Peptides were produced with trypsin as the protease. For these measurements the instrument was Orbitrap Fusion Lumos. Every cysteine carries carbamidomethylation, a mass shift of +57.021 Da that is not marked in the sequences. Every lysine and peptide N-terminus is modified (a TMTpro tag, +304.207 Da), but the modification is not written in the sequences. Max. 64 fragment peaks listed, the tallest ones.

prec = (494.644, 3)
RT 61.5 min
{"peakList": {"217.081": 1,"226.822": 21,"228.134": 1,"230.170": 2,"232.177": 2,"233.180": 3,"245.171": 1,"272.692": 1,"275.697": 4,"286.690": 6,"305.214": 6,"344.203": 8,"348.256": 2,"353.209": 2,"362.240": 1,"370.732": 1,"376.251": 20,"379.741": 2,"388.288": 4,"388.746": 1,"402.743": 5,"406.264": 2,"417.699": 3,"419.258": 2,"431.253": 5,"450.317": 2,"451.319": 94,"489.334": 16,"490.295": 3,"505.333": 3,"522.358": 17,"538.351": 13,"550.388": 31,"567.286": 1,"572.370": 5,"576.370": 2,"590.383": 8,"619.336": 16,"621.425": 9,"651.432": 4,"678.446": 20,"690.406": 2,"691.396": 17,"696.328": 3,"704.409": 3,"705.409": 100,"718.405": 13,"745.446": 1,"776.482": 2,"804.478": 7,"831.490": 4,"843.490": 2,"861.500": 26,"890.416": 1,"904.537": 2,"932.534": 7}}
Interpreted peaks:
451.319 → y1 +K
550.388 → y2 +V
275.697 → y2(2+)
621.425 → y3 +A
678.446 → y4 +G
376.251 → b1 +A
489.334 → b2 +L
590.383 → b3 +T
705.409 → b4 +D
804.478 → b5 +V
861.500 → b6 +G
932.534 → b7 +A
572.370 → b3-H2O
843.490 → b6-H2O
348.256 → a1
776.482 → a5
904.537 → a7
217.081 → int(TD)
228.134 → int(VGA)
305.214 → whole tag
Peptide candidates:
#1 ALTDVGAVK (prob. 99%)
Formula: C54[13C]14H118N12[15N]4O19
Backbone bonds with an ion: 8 of 8
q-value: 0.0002
Order taken from the database: none